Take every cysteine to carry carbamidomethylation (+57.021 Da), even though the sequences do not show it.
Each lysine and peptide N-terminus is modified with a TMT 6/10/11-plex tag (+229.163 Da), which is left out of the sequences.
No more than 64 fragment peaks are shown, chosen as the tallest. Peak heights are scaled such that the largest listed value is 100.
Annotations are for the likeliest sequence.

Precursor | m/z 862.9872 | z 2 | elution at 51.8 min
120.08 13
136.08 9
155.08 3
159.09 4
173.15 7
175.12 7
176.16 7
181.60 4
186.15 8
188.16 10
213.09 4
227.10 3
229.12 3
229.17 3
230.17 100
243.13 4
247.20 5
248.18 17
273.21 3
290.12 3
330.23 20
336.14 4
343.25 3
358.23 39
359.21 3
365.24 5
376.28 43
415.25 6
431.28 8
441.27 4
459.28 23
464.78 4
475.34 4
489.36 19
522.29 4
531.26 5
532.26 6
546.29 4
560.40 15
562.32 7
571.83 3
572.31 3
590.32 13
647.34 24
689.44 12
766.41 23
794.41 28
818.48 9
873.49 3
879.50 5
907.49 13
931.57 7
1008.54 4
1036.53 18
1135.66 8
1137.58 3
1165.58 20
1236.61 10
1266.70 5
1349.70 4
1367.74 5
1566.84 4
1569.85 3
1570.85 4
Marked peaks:
120.08	F immonium
230.17	intact tag
243.13	int(LE)
290.12	int(TMG)
330.23	a1
336.14	int(MGF)
358.23	b1
376.28	y1
431.28	a2
441.27	b2-H2O
459.28	b2
489.36	y2
560.40	y3
562.32	a3
572.31	b3-H2O
590.32	b3
647.34	b4
689.44	y4
766.41	a5
794.41	b5
818.48	y5
879.50	a6
907.49	b6
931.57	y6
1008.54	a7
1036.53	b7
1135.66	y8
1137.58	a8
1165.58	b8
1236.61	b9
1266.70	y9
1349.70	b10
1367.74	y10
Best match: QTMGFLEEALK
Confidence in the match: confident
Could also be: none in contention
Chemical formula: C72[13C]8H131N15[15N]2O22S | Share of listed intensity explained: 77% | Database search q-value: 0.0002 | Source protein: Exocyst complex component 8 (Exoc8, O54924) | Protein positions: 614-624 | Species: Rattus norvegicus | Measured neutral mass: 1723.960 Da | Order not fixed by the main ion series: none

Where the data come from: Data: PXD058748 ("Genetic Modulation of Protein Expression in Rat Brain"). This one is from Rattus norvegicus. Protein digestion was performed with trypsin. Fragment spectra were generated by HCD and measured on Orbitrap Fusion.